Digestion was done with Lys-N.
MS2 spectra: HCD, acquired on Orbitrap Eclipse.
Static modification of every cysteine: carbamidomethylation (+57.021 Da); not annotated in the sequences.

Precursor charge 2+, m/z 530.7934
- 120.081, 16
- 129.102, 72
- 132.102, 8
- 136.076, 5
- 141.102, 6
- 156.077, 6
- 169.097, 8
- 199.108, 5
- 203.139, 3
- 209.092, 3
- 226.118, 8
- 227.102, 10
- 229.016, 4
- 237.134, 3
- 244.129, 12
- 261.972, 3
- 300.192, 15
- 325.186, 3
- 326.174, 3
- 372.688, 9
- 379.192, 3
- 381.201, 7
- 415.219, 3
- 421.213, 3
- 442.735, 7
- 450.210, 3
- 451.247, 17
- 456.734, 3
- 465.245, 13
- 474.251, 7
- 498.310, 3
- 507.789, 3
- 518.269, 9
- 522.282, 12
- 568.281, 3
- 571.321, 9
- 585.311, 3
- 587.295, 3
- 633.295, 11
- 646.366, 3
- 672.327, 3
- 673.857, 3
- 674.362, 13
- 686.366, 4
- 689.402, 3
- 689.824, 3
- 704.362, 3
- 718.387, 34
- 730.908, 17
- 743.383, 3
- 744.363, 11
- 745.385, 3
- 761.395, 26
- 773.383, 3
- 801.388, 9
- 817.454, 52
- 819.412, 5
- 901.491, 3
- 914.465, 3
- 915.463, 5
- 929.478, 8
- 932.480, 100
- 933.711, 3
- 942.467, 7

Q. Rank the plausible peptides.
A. KDVFRDPAL (confident, 99%)

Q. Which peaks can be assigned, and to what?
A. 120.08 is immonium F, 132.10 is y1, 141.10 is internal-PA-CO, 169.10 is internal-PA, 203.14 is y2, 226.12 is b2-H2O, 227.10 is b2-NH3, 244.13 is b2, 300.19 is y3, 325.19 is b3-H2O, 326.17 is b3-NH3, 372.69 is b6-NH3++, 381.20 is b6++, 415.22 is y4, 421.21 is b7-NH3++, 456.73 is b8-NH3++, 465.25 is b8++, 518.27 is internal-DVFR, 522.28 is precursor-NH3++, 571.32 is y5, 646.37 is b5, 718.39 is y6, 743.38 is b6-H2O, 744.36 is b6-NH3, 761.40 is b6, 817.45 is y7, 901.49 is a8, 914.47 is y8-H2O, 915.46 is y8-NH3, 929.48 is b8, 932.48 is y8

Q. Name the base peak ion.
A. The ion observed at m/z 932.480 is y8. It represents the last 8 residues (DVFRDPAL), charge 1+.

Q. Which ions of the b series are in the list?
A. b2, b5, b6 and b8.